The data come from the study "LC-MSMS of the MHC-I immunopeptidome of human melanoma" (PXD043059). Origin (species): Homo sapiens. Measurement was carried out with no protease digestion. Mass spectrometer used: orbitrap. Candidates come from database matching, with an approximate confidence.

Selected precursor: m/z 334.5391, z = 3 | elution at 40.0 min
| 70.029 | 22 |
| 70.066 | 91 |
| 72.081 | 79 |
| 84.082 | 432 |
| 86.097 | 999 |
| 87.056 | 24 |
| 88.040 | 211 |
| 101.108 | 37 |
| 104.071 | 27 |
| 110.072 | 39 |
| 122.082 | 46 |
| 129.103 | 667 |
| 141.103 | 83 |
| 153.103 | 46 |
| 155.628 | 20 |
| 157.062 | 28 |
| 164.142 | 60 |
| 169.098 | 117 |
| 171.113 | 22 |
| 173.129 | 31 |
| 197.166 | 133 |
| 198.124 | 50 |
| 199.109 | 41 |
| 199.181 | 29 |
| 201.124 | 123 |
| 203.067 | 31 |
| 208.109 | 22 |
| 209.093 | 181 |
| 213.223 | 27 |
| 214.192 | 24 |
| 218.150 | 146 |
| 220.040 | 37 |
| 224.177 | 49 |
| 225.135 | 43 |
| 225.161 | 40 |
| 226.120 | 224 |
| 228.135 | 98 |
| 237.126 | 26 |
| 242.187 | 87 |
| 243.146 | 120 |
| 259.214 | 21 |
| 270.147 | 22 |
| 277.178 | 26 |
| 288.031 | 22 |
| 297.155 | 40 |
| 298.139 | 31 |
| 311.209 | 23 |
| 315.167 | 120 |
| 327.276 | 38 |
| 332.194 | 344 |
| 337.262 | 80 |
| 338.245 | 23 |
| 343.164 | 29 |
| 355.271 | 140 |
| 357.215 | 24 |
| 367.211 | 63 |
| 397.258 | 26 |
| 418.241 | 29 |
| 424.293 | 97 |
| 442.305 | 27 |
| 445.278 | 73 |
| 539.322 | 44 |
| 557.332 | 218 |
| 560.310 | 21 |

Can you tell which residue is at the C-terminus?
That is alanine (A).

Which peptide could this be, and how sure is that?
KLISDINKA
Estimated probability: 0.99

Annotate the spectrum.
86.097 [immonium L/I]; 84.082 [immonium K-NH3]; 332.194 [y3]; 557.332 [b5]; 88.040 [immonium D]; 218.150 [y2]; 355.271 [b3]; 201.124 [y2-NH3]; 315.167 [y3-NH3]; 243.146 [int(NK)]; 228.135 [int(IN)]; 424.293 [b4-H2O]; 242.187 [b2]; 337.262 [b3-H2O]; 445.278 [y4]; 224.177 [b2-H2O]; 539.322 [b5-H2O]; 225.161 [b2-NH3]; 327.276 [a3]; 101.108 [a1]; 203.067 [int(SD)]; 343.164 [int(DIN)]; 442.305 [b4]; 87.056 [immonium N]; 214.192 [a2]; 338.245 [b3-NH3]; 560.310 [y5]

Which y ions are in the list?
y2, y3, y4 and y5.

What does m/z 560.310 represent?
That peak, m/z 560.310, is y5: the last 5 residues (DINKA), charge 1+.

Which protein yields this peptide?
Spectrin beta chain, non-erythrocytic 1 (SPTBN1, Q01082), residues 387 to 395.

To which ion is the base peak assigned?
The m/z 86.097 peak is immonium L/I, meaning the immonium ion of leucine or isoleucine.